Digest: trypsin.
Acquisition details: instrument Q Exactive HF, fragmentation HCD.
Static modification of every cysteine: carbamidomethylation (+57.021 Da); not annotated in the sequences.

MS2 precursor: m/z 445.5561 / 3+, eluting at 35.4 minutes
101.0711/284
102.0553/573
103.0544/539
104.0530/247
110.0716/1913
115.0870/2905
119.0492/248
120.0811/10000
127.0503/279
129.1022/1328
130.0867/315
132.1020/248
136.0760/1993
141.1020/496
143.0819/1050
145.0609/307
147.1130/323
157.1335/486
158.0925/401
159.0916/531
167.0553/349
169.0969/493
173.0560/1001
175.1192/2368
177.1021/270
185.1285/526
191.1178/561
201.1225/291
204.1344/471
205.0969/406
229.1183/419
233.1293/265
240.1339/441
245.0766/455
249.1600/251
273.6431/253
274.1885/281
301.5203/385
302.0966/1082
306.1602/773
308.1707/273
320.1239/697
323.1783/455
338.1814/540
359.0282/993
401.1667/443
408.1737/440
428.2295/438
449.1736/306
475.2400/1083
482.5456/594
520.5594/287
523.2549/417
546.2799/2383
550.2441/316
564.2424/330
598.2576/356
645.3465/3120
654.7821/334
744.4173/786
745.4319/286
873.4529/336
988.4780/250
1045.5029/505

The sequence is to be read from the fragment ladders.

For the precursor at m/z 445.5561 in charge state 3+, the neutral mass is 1333.646 Da.

y ladder (C-terminus first), start = water + proton (19.018):
y1 175.1192: +156.1014 = R
y2 338.1814: +163.0622 = Y
y3 475.2400: +137.0586 = H
y4 546.2799: +71.0399 = A
y5 645.3465: +99.0666 = V
y6 744.4173: +99.0708 = V
y7 873.4529: +129.0356 = E
y8 988.4780: +115.0251 = D
y9 1045.5029: +57.0249 = G
Gap between the last y ion and the whole peptide (MH+): 289.15 = a stretch of undetermined residues

That gives (289.15 Da)GDEVVAHYR; these steps do not settle the rest.

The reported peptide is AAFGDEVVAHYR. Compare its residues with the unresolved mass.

AAF accounts for the 289.15 gap (calc. 289.143).
Peptide mass: 1333.641 Da (calculated).

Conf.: confident
Assignments:
y1 +R 175.1192
y2 +Y 338.1814
y3 +H 475.2400
y4 +A 546.2799
y4²⁺ 273.6431
y5 +V 645.3465
y5²⁺ 323.1783
y6 +V 744.4173
y7 +E 873.4529
y8 +D 988.4780
y9 +G 1045.5029
y9²⁺ 523.2549
b2 +AA 143.0819
y1-NH3 158.0925
y7-H2O²⁺ 428.2295
a2 115.0870
internal-GD-CO 145.0609
internal-GD 173.0560
internal-FG-CO 177.1021
internal-EV-CO 201.1225
internal-FG 205.0969
internal-EV 229.1183
internal-DE 245.0766
internal-GDE 302.0966
internal-VAH 308.1707
internal-FGD 320.1239
internal-GDEV 401.1667
imm. E 102.0553
imm. H 110.0716
imm. F 120.0811
imm. Y 136.0760